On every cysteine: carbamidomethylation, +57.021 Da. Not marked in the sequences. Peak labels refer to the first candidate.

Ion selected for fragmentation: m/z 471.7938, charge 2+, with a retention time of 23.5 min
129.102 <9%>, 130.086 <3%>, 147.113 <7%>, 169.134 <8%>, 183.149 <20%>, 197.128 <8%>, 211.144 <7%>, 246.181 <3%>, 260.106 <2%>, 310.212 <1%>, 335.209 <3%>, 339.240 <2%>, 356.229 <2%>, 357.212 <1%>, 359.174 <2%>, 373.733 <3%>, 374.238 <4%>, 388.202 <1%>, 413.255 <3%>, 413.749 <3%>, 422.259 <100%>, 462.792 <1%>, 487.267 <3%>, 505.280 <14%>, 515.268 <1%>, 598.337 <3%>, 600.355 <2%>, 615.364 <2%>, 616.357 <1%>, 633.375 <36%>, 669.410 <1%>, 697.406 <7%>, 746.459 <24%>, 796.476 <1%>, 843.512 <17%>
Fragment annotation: y1 = 147.113 | y2 = 246.181 | y3 = 374.238 | y4 = 505.280 | y5 = 633.375 | y6 = 746.459 | y6++ = 373.733 | y7 = 843.512 | y7++ = 422.259 | b2 = 197.128 | b3 = 310.212 | b6 = 697.406 | b7 = 796.476 | y1-H2O = 129.102 | y1-NH3 = 130.086 | y3-H2O = 356.229 | y3-NH3 = 357.212 | y4-H2O = 487.267 | y7-NH3++ = 413.749 | b4-NH3++ = 211.144 | a2 = 169.134 | a6 = 669.410 | precursor-H2O++ = 462.792 | int MQ = 260.106 | int PIK = 339.240 | int MQV = 359.174 | int KMQ = 388.202 | int PIKMQ = 598.337
Ranking:
* VPIKMQVK (99%)
PTMs: none; Precursor mass error: -0.2 ppm; Matched intensity: 90%; Stretches of unproven order: none

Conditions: Experimental condition: run type: standard. The fragments were produced by HCD. The sample consists of synthetic peptides.